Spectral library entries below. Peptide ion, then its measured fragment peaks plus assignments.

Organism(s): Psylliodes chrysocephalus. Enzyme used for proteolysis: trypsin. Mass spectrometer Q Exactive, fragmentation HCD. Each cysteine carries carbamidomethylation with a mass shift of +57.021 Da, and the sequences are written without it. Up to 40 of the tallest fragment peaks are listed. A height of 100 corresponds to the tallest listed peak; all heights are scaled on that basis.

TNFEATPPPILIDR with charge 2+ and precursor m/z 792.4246
120.08 15 immonium F
175.12 9 y1+
216.10 33 b2+
217.10 5
262.12 9 int. NF
277.12 10 int. FE
318.14 4
345.22 6
348.16 8 int. FEA
363.17 14 b3+
391.16 3 int. NFE
412.26 3 y7++
447.19 4
460.78 13 y8++
464.22 3 a4+
475.18 4 b4-NH3+
492.21 7 b4+
545.24 4 b5-H2O+
546.22 3 b5-NH3+
563.25 5 b5+
628.27 4
629.26 5
646.28 6 b6-H2O+
647.27 3 b6-NH3+
664.29 4 b6+
670.39 7
671.39 9
726.45 4 y6+
746.45 5
749.37 4
783.42 3 precursor-H2O++
818.46 3
823.50 11 y7+
903.54 3
920.56 100 y8+
1021.60 27 y9+
1092.64 19 y10+
1221.68 11 y11+
1321.63 5
1368.76 4 y12+
Certainty: high

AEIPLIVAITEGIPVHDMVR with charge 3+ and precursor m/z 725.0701
173.09 25 a2+
183.15 38
185.17 14
187.07 15
200.14 31
201.09 76 b2+
211.14 62
300.17 32
301.19 23
324.23 40 int. IPL
423.30 17 int. PLIV
427.22 25 y7++
437.23 15
494.33 30 int. PLIVA
500.18 17
607.42 15 int. PLIVAI
610.89 34
611.39 36
631.37 14
657.31 14 y5+
669.88 15
708.30 14
719.38 20 y13++
768.92 22 y14++
799.44 24
816.41 16
823.49 18
825.46 16 y15++
833.43 45
853.44 100 y7+
873.45 19
930.53 16 y17++
946.51 33
1023.54 29 y9+
1045.58 21
1152.58 16 y10+
1220.77 15
1253.63 39 y11+
1366.71 17 y12+
1437.76 17 y13+
Certainty: high